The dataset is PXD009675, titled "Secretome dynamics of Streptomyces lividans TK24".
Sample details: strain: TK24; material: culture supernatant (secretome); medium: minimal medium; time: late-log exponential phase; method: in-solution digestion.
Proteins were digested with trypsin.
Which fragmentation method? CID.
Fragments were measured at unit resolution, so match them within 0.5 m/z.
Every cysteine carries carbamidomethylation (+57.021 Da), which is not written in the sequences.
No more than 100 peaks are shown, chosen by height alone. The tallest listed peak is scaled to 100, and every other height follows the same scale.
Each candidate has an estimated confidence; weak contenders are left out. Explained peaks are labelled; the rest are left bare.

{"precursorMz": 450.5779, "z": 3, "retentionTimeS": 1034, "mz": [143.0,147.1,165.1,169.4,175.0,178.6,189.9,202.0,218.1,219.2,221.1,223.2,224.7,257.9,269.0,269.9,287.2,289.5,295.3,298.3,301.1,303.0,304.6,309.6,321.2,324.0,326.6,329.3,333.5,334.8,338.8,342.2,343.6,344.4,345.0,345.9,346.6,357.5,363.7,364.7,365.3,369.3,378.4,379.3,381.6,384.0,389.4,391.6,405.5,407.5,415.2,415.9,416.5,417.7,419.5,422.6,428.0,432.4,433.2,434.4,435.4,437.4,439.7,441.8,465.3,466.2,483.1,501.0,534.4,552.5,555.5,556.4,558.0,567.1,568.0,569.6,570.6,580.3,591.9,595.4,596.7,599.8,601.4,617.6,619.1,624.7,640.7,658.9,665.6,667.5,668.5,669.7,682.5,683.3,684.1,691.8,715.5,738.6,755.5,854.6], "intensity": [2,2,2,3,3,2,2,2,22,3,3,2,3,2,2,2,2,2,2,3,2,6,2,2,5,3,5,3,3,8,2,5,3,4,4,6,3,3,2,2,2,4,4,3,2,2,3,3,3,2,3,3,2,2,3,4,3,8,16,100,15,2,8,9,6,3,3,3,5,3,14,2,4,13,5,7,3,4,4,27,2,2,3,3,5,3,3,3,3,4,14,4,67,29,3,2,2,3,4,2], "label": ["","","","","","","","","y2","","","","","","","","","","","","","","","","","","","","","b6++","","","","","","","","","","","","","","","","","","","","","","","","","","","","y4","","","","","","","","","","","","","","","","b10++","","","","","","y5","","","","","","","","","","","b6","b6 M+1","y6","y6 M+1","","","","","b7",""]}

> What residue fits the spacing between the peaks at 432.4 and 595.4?
Gap: 163.0 | Match: tyrosine (Y) | Residue mass: 163.1

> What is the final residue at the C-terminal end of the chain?
Lysine (K)

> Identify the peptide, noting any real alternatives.
IGRNQVSYVDAK
Posterior probability: 0.99